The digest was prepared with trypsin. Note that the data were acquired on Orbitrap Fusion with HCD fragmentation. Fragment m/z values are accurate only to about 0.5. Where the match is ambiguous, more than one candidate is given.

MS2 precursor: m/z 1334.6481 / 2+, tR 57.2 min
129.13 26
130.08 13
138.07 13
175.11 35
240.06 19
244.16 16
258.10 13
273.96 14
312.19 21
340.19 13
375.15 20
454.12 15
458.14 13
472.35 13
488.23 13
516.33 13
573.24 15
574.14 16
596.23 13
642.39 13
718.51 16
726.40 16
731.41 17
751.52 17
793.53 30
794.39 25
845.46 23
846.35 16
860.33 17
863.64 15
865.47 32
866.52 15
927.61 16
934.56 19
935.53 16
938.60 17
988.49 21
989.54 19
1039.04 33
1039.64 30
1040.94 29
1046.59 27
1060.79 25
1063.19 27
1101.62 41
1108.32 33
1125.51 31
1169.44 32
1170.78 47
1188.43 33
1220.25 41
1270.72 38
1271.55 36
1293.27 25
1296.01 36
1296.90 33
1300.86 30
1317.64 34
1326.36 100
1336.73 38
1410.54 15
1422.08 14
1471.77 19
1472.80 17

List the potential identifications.
KSLEDESQETFGSLEKENLESLR
Estimated confidence: firm

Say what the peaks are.
y1 175.11
y3 375.15
y6 731.41
y7 860.33
y8 988.49
y11 1317.64
y20++ 1170.78
y22++ 1270.72
b4 458.14
b5 573.24
b9 1046.59
b3-NH3 312.19

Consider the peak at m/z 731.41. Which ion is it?
The peak at m/z 731.41 is the ion y6, which here means the last 6 residues (NLESLR), charge 1+.

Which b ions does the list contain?
b4, b5 and b9.

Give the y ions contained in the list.
y1, y3, y6, y7, y8, y11, y20 and y22.

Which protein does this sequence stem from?
Nestin (Nes, Q6P5H2), residues 1009 to 1031.